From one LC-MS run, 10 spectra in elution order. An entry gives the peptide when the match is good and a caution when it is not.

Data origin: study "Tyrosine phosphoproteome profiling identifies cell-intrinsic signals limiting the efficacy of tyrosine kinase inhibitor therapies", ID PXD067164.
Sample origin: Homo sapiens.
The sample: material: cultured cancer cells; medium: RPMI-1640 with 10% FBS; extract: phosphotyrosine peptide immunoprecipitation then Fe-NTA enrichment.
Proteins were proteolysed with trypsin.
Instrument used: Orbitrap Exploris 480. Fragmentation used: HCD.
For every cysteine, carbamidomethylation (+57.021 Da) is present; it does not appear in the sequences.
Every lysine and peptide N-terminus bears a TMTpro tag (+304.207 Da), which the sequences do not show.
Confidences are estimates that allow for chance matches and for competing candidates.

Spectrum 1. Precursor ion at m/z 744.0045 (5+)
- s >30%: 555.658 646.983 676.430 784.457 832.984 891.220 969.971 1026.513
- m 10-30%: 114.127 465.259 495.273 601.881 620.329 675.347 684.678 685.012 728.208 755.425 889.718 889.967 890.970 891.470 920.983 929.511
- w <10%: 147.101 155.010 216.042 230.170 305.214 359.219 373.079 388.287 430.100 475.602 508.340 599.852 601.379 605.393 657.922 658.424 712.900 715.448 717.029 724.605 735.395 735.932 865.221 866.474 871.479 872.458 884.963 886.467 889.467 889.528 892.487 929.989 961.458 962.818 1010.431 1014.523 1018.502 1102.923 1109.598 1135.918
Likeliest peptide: QAGRPDLRPEGVY(ph)DIPPTCTKPAGK
How sure: 0.90
PTMs: phosphorylation on Y13
Precursor mass error: +3.3 ppm
Bonds covered: 11 of 24
Organism: Homo sapiens
Measured neutral mass: 3714.986 Da
Order not fixed by the main ion series: Q1-R4, P5-D6, L7-R8, P9-E10, G11-D14, T18-C19, T20-K21, P22-A23, G24-K25
Ions assigned: 508.340 = y2+ +GK; 676.430 = y4+ +PA; 605.393 = y6++ +TK; 735.932 = y8++ +TC; 784.457 = y9++ +P; 832.984 = y10++ +P; 555.658 = y10+++; 889.528 = y11++ +I; 359.219 = b4++; 929.511 = b6+ +PD; 465.259 = b6++; 599.852 = b8++ +LR; 712.900 = b10++ +PE; 475.602 = b10+++; 969.971 = b14++; 646.983 = b14+++; 1026.513 = b15++ +I; 684.678 = b15+++; 717.029 = b16+++ +P; 658.424 = y4-H2O+; 961.458 = b14-NH3++; 892.487 = PTCTK internal; 216.042 = imm Y(ph); 305.214 = whole tag; 685.012 = b15+++ isotope

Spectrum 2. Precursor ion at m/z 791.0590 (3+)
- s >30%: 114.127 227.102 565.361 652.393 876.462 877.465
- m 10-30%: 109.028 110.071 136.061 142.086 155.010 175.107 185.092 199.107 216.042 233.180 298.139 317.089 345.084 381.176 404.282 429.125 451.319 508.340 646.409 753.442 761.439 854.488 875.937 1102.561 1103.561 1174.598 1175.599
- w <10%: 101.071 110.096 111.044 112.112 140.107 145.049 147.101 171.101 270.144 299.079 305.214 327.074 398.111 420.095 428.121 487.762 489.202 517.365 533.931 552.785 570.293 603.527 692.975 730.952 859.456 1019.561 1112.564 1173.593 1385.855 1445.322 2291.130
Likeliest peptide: VLEDDPEATY(ph)TTSGGK
How sure: 0.90
Close rivals: VLEDDPEAT(ph)YTTSGGK (0.10)
PTMs: phosphorylation on Y10
Precursor mass error: +2.6 ppm
Bonds covered: 13 of 15
Organism: Homo sapiens
Measured neutral mass: 2370.155 Da
Order not fixed by the main ion series: P6-E7, T9-Y10
Ions assigned (first sequence): 451.319 = y1+ +K; 508.340 = y2+ +G; 565.361 = y3+ +G; 652.393 = y4+ +S; 753.442 = y5+ +T; 854.488 = y6+ +T; 404.282 = b1+ +V; 517.365 = b2+ +L; 646.409 = b3+ +E; 761.439 = b4+ +D; 876.462 = b5+ +D; 1102.561 = b7+ +PE; 1173.593 = b8+ +A; 298.139 = PEA internal; 216.042 = imm Y(ph); 305.214 = whole tag

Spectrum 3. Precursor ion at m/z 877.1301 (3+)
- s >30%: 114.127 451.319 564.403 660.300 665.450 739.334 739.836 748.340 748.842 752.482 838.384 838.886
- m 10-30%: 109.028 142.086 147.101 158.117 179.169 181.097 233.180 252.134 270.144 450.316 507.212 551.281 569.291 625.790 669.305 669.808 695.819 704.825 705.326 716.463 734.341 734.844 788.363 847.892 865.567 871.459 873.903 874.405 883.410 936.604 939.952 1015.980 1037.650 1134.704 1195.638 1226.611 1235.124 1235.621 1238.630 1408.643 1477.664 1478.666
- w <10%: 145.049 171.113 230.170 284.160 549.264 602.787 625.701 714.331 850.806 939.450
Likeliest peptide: SGRDY(ph)STVSASPTALSTLK
How sure: 0.99
PTMs: phosphorylation on Y5
Precursor mass error: +1.0 ppm
Bonds covered: 11 of 18
Organism: Homo sapiens
Measured neutral mass: 2628.368 Da
Order not fixed by the main ion series: S1-V8
Ions assigned: 451.319 = y1+ +K; 564.403 = y2+ +L; 665.450 = y3+ +T; 752.482 = y4+ +S; 865.567 = y5+ +L; 936.604 = y6+ +A; 1037.650 = y7+ +T; 1134.704 = y8+ +P; 625.790 = b8++; 669.305 = b9++ +S; 1408.643 = b10+ +A; 704.825 = b10++; 748.340 = b11++ +S; 939.450 = b15++; 660.300 = b9-H2O++; 695.819 = b10-H2O++; 1477.664 = b11-H2O+; 739.334 = b11-H2O++; 838.384 = b13-H2O++; 873.903 = b14-H2O++; 871.459 = precursor-NH3+++; 252.134 = PTA-H2O internal; 270.144 = PTA internal; 669.808 = b9++ isotope; 705.326 = b10++ isotope; 739.836 = b11-H2O++ isotope; 748.842 = b11++ isotope; 838.886 = b13-H2O++ isotope; 874.405 = b14-H2O++ isotope; 939.952 = b15++ isotope; 1478.666 = b11-H2O+ isotope

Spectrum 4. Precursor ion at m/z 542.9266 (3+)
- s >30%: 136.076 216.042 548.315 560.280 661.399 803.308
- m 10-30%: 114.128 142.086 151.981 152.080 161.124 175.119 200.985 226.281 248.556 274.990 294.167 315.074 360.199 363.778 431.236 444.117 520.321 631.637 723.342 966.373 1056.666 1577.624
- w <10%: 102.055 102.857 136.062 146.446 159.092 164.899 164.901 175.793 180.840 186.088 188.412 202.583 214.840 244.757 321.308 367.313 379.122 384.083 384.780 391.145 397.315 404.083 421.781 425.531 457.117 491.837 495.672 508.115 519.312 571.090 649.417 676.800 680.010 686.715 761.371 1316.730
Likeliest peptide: GWLY(ph)YEAGQR
How sure: 0.55
Close rivals: GWLYY(ph)EAGQR (0.45)
Organism: Homo sapiens
Measured neutral mass: 1625.758 Da
Ions assigned (first sequence): 175.119 = y1+ +R; 360.199 = y3+ +GQ; 431.236 = y4+ +A; 560.280 = y5+ +E; 723.342 = y6+ +Y; 966.373 = y7+ +Y(ph); 548.315 = b2+ +GW; 661.399 = b3+ +L; 520.321 = a2+; 102.055 = imm E; 136.076 = imm Y; 159.092 = imm W; 216.042 = imm Y(ph)

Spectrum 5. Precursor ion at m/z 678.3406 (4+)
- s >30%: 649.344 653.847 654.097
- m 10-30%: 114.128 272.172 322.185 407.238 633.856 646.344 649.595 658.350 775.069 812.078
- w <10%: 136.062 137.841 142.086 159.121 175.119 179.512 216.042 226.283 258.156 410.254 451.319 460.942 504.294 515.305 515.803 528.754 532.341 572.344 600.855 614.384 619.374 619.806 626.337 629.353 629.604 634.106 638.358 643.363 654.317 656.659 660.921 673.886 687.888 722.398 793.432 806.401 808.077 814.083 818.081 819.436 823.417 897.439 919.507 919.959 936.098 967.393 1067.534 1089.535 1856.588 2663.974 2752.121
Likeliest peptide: LSSARPGGLGSSS(ph)LY(ph)GLGASRPR
How sure: 0.95
PTMs: phosphorylation on S13 and phosphorylation on Y15
Precursor mass error: +0.3 ppm
Bonds covered: 11 of 22
Organism: Homo sapiens
Measured neutral mass: 2709.333 Da
Order not fixed by the main ion series: L1-R5, P6-G8, S13-L14, G16-L17, G18-A19, S20-R21
Ions assigned: 175.119 = y1+ +R; 272.172 = y2+ +P; 515.305 = y4+ +SR; 258.156 = y4++; 643.363 = y6+ +GA; 322.185 = y6++; 407.238 = y8++ +GL; 528.754 = y9++ +Y(ph); 410.254 = b5++; 515.803 = b8++ +PGG; 572.344 = b9++ +L; 600.855 = b10++ +G; 687.888 = b12++ +SS; 626.337 = y6-NH3+; 619.806 = y11-H3PO4++; 897.439 = y18-H3PO4++; 722.398 = b13-H3PO4++; 653.847 = precursor-H3PO4++++; 216.042 = imm Y(ph); 654.097 = precursor-H3PO4++++ isotope

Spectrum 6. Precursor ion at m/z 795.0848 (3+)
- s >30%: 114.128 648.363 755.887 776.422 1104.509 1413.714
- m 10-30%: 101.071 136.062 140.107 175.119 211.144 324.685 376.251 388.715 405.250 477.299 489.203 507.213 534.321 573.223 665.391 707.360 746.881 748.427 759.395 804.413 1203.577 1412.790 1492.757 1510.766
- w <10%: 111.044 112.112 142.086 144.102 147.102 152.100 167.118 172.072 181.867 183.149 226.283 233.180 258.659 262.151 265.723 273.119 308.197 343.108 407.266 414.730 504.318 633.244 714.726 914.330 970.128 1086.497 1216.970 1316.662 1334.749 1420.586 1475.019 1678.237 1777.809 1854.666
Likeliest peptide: ATGNQPPPLVGTY(ph)NTLLSR
How sure: 0.99
PTMs: phosphorylation on Y13
Precursor mass error: +2.4 ppm
Bonds covered: 12 of 18
Organism: Homo sapiens
Measured neutral mass: 2382.233 Da
Order not fixed by the main ion series: G11-L17
Ions assigned: 175.119 = y1+ +R; 262.151 = y2+ +S; 1104.509 = y9+; 1203.577 = y10+ +V; 1316.662 = y11+ +L; 1413.714 = y12+ +P; 707.360 = y12++; 1510.766 = y13+ +P; 755.887 = y13++; 804.413 = y14++ +P; 376.251 = b1+ +A; 477.299 = b2+ +T; 534.321 = b3+ +G; 648.363 = b4+ +N; 776.422 = b5+ +Q; 1086.497 = y9-H2O+; 1492.757 = y13-H2O+; 746.881 = y13-H2O++; 759.395 = b5-NH3+; 748.427 = a5+; 172.072 = GN internal; 183.149 = PL-CO internal; 211.144 = PL internal; 273.119 = TGN internal; 308.197 = PPL internal; 405.250 = PPPL internal; 407.266 = PPLV internal; 504.318 = PPPLV internal; 101.071 = imm Q

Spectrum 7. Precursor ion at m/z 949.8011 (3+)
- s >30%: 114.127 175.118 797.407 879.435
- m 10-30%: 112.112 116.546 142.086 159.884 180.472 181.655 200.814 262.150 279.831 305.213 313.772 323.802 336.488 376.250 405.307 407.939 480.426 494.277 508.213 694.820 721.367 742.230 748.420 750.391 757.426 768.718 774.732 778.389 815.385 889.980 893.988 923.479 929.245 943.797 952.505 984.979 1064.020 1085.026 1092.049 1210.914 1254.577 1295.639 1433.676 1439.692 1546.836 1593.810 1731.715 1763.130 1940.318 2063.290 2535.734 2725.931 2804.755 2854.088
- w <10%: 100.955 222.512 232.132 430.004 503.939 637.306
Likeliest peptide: ATEDGTPYDPY(ph)KALWFER
How sure: 0.90
PTMs: phosphorylation on Y11
Precursor mass error: +0.0 ppm
Bonds covered: 8 of 17
Organism: Homo sapiens
Measured neutral mass: 2846.381 Da
Order not fixed by the main ion series: T2-D4, P7-D9, P10-A13, W15-E17
Ions assigned: 175.118 = y1+ +R; 637.306 = y4+ +WFE; 750.391 = y5+ +L; 1593.810 = y9+; 797.407 = y9++; 984.979 = y12++ +PYD; 1064.020 = y14++ +GT; 376.250 = b1+ +A; 721.367 = b4+ +TED; 778.389 = b5+ +G; 879.435 = b6+ +T; 1254.577 = b9+ +PYD; 943.797 = precursor-H2O+++; 305.213 = whole tag

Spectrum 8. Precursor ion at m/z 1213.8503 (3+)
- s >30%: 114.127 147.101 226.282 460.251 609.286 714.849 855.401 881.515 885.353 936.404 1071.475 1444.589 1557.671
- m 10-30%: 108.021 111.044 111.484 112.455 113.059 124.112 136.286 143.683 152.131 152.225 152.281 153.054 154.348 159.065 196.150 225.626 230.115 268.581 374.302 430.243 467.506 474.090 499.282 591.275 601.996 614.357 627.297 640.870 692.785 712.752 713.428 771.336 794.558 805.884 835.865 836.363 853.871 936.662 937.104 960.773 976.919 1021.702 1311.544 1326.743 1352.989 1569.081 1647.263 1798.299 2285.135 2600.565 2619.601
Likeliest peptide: THAVS(ph)VSETDDY(ph)AEIIDEEDTYTMPSTR
How sure: 0.50
Close rivals: THAVSVS(ph)ETDDY(ph)AEIIDEEDTYTMPSTR (0.25); THAVSVSET(ph)DDY(ph)AEIIDEEDTYTMPSTR (0.15)
Organism: Homo sapiens
Measured neutral mass: 3638.529 Da
Ions assigned (first sequence): 460.251 = y4+; 855.401 = y7+ +YTM; 1071.475 = y9+ +DT; 1444.589 = y12+ +DEE; 1557.671 = y13+ +I; 614.357 = b3+ +THA; 713.428 = b4+ +V; 885.353 = b12++; 1311.544 = y11-H2O+; 881.515 = b6-H3PO4+; 714.849 = b11-H3PO4++; 836.363 = b12-H3PO4++; 936.404 = b14-H3PO4++; 474.090 = DDY(ph) internal

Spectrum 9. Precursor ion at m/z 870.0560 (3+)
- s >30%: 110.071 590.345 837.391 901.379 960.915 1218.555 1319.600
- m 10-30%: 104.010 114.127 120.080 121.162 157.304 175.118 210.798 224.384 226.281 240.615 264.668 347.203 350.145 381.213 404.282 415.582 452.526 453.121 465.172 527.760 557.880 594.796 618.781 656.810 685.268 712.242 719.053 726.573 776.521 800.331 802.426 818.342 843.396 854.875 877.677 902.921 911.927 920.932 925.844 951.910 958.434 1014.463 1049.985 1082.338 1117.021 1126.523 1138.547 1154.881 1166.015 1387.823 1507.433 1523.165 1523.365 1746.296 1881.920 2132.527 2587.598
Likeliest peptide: VADPDHDHTGFLT(ph)EY(ph)VATR
How sure: 0.95
PTMs: phosphorylation on T13 and phosphorylation on Y15
Precursor mass error: +3.6 ppm
Bonds covered: 7 of 18
Organism: Homo sapiens
Measured neutral mass: 2607.146 Da
Order not fixed by the main ion series: A2-D3, P4-D5, H6-D7, H8-T13, E14-V16, A17-T18
Ions assigned: 175.118 = y1+ +R; 347.203 = y3+ +AT; 818.342 = y6+ +EY(ph)V; 404.282 = b1+ +V; 590.345 = b3+ +AD; 802.426 = b5+ +PD; 527.760 = b7++ +HD; 800.331 = y6-H2O+; 901.379 = y7-H3PO4+; 1014.463 = y8-H3PO4+; 1218.555 = y10-H3PO4+; 1319.600 = y11-H3PO4+; 854.875 = y14-H3PO4++; 960.915 = y16-H3PO4++; 837.391 = precursor-H3PO4+++; 350.145 = PDH internal; 465.172 = DPDH internal; 110.071 = imm H; 120.080 = imm F

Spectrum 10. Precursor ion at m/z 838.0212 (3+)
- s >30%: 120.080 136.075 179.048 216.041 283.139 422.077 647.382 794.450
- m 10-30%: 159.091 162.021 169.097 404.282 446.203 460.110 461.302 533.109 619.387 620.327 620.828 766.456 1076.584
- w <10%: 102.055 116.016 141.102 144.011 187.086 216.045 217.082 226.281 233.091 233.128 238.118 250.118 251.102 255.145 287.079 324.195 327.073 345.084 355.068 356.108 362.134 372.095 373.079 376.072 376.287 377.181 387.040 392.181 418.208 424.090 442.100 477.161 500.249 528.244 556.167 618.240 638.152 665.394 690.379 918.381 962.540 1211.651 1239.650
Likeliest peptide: VGWFPANYVEEDYSEY(ph)C
How sure: 0.99
PTMs: phosphorylation on Y16
Precursor mass error: +4.6 ppm
Bonds covered: 10 of 16
Organism: Homo sapiens
Measured neutral mass: 2511.042 Da
Order not fixed by the main ion series: P5-A6, V9-Y13, S14-E15
Ions assigned: 179.048 = y1+ +C; 422.077 = y2+ +Y(ph); 638.152 = y4+ +SE; 404.282 = b1+ +V; 461.302 = b2+ +G; 647.382 = b3+ +W; 794.450 = b4+ +F; 962.540 = b6+ +PA; 1076.584 = b7+ +N; 1239.650 = b8+ +Y; 533.109 = y3-H2O+; 376.287 = a1+; 619.387 = a3+; 766.456 = a4+; 1211.651 = a8+; 141.102 = PA-CO internal; 169.097 = PA internal; 217.082 = SE internal; 233.091 = YS-H2O internal; 251.102 = YS internal; 283.139 = PAN internal; 345.084 = EY(ph)-CO internal; 355.068 = EY(ph)-H2O internal; 373.079 = EY(ph) internal; 377.181 = NYV internal; 392.181 = YVE internal; 442.100 = SEY(ph)-H2O internal; 446.203 = PANY internal; 460.110 = SEY(ph) internal; 102.055 = imm E; 120.080 = imm F; 136.075 = imm Y; 159.091 = imm W; 216.041 = imm Y(ph)